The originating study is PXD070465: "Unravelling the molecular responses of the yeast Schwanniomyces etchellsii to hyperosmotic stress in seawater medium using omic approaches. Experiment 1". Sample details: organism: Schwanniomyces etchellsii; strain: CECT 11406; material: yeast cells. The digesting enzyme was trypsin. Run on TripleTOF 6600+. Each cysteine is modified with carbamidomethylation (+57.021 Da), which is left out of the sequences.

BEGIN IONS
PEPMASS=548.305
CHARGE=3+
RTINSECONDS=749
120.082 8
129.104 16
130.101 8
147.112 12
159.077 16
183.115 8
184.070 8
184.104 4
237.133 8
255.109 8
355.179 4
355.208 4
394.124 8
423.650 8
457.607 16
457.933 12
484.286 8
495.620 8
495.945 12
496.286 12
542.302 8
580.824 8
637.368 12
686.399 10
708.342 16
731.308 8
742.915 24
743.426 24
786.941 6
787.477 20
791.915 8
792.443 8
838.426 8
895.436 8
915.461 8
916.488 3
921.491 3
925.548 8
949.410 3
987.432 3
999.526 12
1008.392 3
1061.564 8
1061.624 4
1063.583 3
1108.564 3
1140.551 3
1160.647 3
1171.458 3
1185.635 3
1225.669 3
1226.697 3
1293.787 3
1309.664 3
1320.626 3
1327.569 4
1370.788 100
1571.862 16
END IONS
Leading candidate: ASNPLVHHITNNVVK (very strong, 99%)
Modified residues: none
Theoretical neutral mass: 1641.8951 Da
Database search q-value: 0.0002
Fragment ions: 147.112 is y1 | 159.077 is b2 | 237.133 is int(VH) | 255.109 is b3-H2O | 542.302 is precursor-H2O+++ | 580.824 is y10++ | 637.368 is y11++ | 742.915 is y13++ | 787.477 is y7 | 838.426 is b8-H2O | 1061.564 is y9 | 1160.647 is y10 | 1370.788 is y12 | 1571.862 is y14